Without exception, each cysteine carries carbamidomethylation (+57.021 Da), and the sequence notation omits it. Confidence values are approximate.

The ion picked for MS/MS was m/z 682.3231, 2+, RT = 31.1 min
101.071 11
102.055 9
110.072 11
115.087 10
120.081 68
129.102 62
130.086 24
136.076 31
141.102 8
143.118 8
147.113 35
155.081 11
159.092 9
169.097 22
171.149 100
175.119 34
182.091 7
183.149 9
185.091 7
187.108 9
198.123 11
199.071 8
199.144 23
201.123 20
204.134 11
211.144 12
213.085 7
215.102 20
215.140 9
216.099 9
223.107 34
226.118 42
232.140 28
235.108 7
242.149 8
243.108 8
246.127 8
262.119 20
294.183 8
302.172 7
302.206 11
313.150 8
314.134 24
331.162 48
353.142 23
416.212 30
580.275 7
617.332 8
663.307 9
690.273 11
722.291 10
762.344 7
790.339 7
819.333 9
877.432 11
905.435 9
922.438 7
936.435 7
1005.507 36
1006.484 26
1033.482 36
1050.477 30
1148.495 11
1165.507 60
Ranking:
* VVDGGENLVQPQS and a sodium ion in place of a proton (+21.982 Da), position not fixed by the fragments | 40%
* something else | 60%
Precursor neutral mass: 1362.632 Da
Annotated peaks:
101.071 11 imm. Q
102.055 9 n/a
110.072 11 n/a
115.087 10 n/a
120.081 68 n/a
129.102 62 n/a
130.086 24 n/a
136.076 31 n/a
141.102 8 n/a
143.118 8 n/a
147.113 35 n/a
155.081 11 n/a
159.092 9 n/a
169.097 22 n/a
171.149 100 a2
175.119 34 n/a
182.091 7 n/a
183.149 9 n/a
185.091 7 n/a
187.108 9 n/a
198.123 11 n/a
199.071 8 n/a
199.144 23 b2
201.123 20 n/a
204.134 11 n/a
211.144 12 n/a
213.085 7 n/a
215.102 20 n/a
215.140 9 n/a
216.099 9 y2-H2O
223.107 34 n/a
226.118 42 n/a
232.140 28 n/a
235.108 7 n/a
242.149 8 n/a
243.108 8 n/a
246.127 8 n/a
262.119 20 n/a
294.183 8 n/a
302.172 7 n/a
302.206 11 n/a
313.150 8 y3-H2O
314.134 24 y3-NH3
331.162 48 y3
353.142 23 n/a
416.212 30 n/a
580.275 7 n/a
617.332 8 n/a
663.307 9 n/a
690.273 11 n/a
722.291 10 n/a
762.344 7 n/a
790.339 7 n/a
819.333 9 n/a
877.432 11 a9
905.435 9 b9
922.438 7 n/a
936.435 7 y8
1005.507 36 n/a
1006.484 26 n/a
1033.482 36 b10
1050.477 30 y10
1148.495 11 y11-NH3
1165.507 60 y11

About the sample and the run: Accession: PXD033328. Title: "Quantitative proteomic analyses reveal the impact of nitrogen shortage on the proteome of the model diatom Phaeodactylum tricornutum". Origin (species): Phaeodactylum tricornutum. Recorded for this sample: strain: Pt1 CCMP2561; material: cells; time: 7 days. Cleaved with trypsin. Fragmentation: HCD; instrument: Q Exactive HF.